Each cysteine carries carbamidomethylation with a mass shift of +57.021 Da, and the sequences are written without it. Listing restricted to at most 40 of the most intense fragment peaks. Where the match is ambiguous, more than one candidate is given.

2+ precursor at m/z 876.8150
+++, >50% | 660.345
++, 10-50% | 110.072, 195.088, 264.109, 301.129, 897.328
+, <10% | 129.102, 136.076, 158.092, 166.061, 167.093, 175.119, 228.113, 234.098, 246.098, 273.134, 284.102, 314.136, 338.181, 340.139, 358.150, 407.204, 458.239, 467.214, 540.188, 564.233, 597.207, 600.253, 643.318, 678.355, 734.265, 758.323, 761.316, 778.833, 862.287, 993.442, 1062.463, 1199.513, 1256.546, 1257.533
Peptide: YHGHS[Phospho]MSDPGVS[Phospho]YR [fairly confident, 95%]
Mods: phosphorylation on S5 and phosphorylation on S12 | Monoisotopic mass: 1751.6164 Da
Explained peaks: 175.119 (y_1); 338.181 (y_2); 758.323 (y_6); 301.129 (b_2); 358.150 (b_3); 158.092 (y_1-NH3); 407.204 (y_3-H3PO4); 660.345 (y_6-H3PO4); 993.442 (y_9-H3PO4); 340.139 (b_3-H2O); 564.233 (b_5-H3PO4); 897.328 (b_8-H3PO4); 273.134 (a_2); 167.093 (HG-CO internal); 195.088 (HG internal); 110.072 (imm. H); 136.076 (imm. Y)

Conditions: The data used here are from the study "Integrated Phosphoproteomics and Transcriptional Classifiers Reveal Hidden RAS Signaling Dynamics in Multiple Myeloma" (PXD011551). Sample: Homo sapiens. Sample conditions: health: multiple myeloma; strain: MM.1S; extract: phosphopeptide enrichment (Fe3+-IMAC). Protein cleavage by trypsin. These are HCD spectra acquired on Q Exactive Plus.